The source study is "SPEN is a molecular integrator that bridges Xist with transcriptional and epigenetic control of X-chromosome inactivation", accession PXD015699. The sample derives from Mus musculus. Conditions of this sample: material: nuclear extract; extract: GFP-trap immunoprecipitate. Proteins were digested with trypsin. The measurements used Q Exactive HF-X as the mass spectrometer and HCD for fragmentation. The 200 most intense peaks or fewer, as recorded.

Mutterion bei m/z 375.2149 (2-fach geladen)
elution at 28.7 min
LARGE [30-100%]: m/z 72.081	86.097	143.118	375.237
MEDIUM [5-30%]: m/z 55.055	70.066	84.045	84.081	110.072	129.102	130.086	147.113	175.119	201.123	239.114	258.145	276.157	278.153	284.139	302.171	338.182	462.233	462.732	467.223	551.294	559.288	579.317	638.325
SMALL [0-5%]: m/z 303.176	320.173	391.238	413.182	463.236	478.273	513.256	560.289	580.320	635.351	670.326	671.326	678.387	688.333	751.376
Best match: AVTSIMK
Probability correct: 99%
Could also be: n/a
Calculated mass: 748.4153 Da
Mass error: -0.1 ppm
Intensity explained: 58%
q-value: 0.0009
Order taken from the database: none
Fragment annotation: Imm-V 72.081; Imm-K-17 84.081; Imm-L/I 86.097; y1-18 129.102; y1-17 130.086; a2 143.118; y1 147.113; y2 278.153; int. TSI 302.171; y3 391.238; y4 478.273; y5 579.317; y5 13C 580.320; y6 678.387
Looks chimeric with: VTHVEPWEK/3 at m/z 375.53, with b2 201.123; y2 276.157; b3 338.182; y3 462.233; y4 559.288; y5 688.333